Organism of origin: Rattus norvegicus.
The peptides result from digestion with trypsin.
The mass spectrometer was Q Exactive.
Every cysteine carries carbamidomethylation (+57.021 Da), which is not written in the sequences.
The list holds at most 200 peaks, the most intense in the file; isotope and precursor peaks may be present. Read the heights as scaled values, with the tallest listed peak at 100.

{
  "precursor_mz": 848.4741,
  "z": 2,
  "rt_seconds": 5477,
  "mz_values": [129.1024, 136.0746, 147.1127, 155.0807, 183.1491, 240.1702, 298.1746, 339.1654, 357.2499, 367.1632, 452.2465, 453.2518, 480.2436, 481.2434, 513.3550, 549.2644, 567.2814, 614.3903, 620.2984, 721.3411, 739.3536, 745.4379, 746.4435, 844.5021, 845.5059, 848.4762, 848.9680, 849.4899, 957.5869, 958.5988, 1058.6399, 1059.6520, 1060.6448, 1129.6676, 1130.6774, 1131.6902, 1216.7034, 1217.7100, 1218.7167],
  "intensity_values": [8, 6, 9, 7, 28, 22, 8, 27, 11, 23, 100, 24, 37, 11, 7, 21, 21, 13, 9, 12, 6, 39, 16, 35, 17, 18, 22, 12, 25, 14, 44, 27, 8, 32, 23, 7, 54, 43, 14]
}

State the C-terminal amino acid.
Lysine (K)

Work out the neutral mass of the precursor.
1694.934 Da, from (m/z − 1.00728) × 2.

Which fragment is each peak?
129.1024 [y1-H2O+]; 147.1127 [y1+]; 155.0807 [int(GP)]; 298.1746 [int(PIS)]; 339.1654 [a4+]; 357.2499 [y3+]; 367.1632 [b4+]; 452.2465 [a5+]; 453.2518 [a5+ isotope]; 480.2436 [b5+]; 481.2434 [b5+ isotope]; 513.3550 [y4+]; 549.2644 [b6-H2O+]; 567.2814 [b6+]; 614.3903 [y5+]; 620.2984 [b7-H2O+]; 721.3411 [b8-H2O+]; 739.3536 [b8+]; 745.4379 [y6+]; 746.4435 [y6+ isotope]; 844.5021 [y7+]; 845.5059 [y7+ isotope]; 848.4762 [p++]; 957.5869 [y8+]; 958.5988 [y8+ isotope]; 1058.6399 [y9+]; 1059.6520 [y9+ isotope]; 1129.6676 [y10+]; 1130.6774 [y10+ isotope]; 1131.6902 [y10+ 2nd isotope]; 1216.7034 [y11+]; 1217.7100 [y11+ isotope]; 1218.7167 [y11+ 2nd isotope]

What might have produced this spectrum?
#1 [Gln->pyro-Glu]-QTGPISATLVMTRPIK | 99%

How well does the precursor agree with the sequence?
theoretical_mz=848.4767; error=-3.1 ppm.